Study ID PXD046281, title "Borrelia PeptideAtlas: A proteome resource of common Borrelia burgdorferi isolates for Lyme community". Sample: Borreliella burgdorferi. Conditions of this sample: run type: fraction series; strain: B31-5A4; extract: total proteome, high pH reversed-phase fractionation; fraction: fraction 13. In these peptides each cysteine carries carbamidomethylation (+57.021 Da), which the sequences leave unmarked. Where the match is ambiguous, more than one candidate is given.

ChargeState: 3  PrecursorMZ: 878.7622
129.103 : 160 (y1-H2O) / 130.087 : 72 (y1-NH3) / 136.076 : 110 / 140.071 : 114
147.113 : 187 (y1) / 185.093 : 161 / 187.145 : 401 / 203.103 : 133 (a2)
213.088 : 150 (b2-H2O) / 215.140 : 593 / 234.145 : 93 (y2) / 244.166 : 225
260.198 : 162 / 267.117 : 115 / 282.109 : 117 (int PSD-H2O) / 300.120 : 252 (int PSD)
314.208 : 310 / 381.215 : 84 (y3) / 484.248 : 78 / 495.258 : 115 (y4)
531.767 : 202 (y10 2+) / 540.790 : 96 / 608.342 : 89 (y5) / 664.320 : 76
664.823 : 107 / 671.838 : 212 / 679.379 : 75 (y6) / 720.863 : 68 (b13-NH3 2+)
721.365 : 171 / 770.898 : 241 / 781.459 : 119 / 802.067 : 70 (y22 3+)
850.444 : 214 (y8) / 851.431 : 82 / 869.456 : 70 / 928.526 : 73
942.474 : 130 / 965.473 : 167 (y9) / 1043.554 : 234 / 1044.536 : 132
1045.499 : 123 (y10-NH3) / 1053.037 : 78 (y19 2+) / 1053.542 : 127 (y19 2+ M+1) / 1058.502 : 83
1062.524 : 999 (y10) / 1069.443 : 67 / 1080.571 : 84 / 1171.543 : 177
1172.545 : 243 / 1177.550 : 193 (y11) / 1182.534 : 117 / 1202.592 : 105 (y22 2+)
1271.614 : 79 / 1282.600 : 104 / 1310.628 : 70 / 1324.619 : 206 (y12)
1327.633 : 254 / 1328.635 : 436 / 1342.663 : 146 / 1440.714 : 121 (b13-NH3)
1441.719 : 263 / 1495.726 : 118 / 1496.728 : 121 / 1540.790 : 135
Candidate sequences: {"ETPSDPNKKAEIFN(+0.98)PN(+0.98)GNALNFSK": 0.75, "ETPSDPNKKAEIFN(+0.98)PNGN(+0.98)ALNFSK": 0.20}
These differ only in where the modification sits.